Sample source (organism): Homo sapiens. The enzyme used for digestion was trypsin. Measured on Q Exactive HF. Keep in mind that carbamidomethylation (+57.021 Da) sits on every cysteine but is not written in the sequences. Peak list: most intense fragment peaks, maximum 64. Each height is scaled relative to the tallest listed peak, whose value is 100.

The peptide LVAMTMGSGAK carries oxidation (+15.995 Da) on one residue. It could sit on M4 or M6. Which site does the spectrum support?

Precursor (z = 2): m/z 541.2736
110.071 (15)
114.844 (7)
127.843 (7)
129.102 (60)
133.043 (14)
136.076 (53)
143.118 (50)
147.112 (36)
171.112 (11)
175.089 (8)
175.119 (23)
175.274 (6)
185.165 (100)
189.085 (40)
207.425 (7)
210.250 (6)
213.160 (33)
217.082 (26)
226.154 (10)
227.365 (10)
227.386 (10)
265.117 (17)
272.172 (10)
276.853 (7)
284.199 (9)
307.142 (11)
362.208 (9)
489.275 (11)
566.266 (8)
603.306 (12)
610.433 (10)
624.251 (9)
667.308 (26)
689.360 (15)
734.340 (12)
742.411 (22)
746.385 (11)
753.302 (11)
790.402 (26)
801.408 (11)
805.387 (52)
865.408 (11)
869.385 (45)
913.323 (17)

Site: M6. Peptide: LVAMTM(ox)GSGAK. A modification at M6 accounts for y6 at 566.266 and y7 at 667.308, whereas one at M4 does not.

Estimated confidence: 0.99
Matched peaks:
185.165	a2
129.102	y1-H2O
805.387	y9-CH4SO
869.385	y9
147.112	y1
213.160	b2
667.308	y7
284.199	b3
362.208	y4
566.266	y6